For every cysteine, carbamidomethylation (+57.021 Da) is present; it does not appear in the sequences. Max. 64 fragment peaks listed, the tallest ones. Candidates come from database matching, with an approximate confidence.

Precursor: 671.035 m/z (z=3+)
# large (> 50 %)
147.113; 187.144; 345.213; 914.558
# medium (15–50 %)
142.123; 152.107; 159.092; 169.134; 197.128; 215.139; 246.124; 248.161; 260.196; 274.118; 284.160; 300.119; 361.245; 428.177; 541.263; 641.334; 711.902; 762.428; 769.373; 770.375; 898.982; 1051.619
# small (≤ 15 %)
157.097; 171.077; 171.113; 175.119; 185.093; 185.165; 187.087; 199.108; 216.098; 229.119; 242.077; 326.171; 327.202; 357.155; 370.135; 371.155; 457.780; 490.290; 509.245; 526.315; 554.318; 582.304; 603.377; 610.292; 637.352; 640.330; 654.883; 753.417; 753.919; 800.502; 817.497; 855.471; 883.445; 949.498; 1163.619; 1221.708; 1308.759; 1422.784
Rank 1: LTSWTNSGLHPTILETLK
Probability: 0.99
PTMs: none
Molecular formula: C91H147N23O28
Monoisotopic mass: 2010.0786 Da
Protein: DEAD-box ATP-dependent RNA helicase rde-12 (rde-12, P90897)
Species: Caenorhabditis elegans
Stretches of unproven order: G8-L9, T12-I13
Identified fragments:
147.113 y1+
260.196 y2+
361.245 y3+
490.290 y4+
603.377 y5+
817.497 y7+
914.558 y8+
457.780 y8++
1051.619 y9+
526.315 y9++
1221.708 y11+
1308.759 y12+
654.883 y12++
1422.784 y13+
711.902 y13++
762.428 y14++
855.471 y15++
898.982 y16++
949.498 y17++
215.139 b2+
753.417 y14-H2O++
753.919 y14-NH3++
197.128 b2-H2O+
284.160 b3-H2O+
187.144 a2+
171.113 int GL
199.108 int PT
216.098 int TN
246.124 int SW-CO
274.118 int SW
554.318 int PTILE
159.092 W immonium

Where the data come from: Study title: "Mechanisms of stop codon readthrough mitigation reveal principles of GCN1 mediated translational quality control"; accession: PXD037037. The study's record names Caenorhabditis elegans and Homo sapiens. Cleavage enzyme: trypsin. For these measurements the instrument was Q Exactive HF and fragmentation was done by HCD.